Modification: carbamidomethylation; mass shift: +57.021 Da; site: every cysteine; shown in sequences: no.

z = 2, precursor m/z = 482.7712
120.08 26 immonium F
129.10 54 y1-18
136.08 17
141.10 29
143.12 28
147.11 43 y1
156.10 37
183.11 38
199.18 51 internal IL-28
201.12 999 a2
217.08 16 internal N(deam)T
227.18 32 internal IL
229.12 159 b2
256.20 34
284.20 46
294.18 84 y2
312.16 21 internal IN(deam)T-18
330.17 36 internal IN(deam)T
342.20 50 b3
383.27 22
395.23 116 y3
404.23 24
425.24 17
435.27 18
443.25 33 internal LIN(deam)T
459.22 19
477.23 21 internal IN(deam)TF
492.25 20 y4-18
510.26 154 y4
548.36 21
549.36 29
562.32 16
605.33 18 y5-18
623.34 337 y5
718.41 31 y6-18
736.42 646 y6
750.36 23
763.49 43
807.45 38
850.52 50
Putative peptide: DILIN(deam)TFK
P(correct): 0.99
Matched intensity: 84%

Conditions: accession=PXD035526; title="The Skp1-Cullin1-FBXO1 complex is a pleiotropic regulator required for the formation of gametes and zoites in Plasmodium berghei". This sample is of Plasmodium berghei anka origin. Conditions of this sample: strain: ANKA; extract: anti-HA co-immunoprecipitation.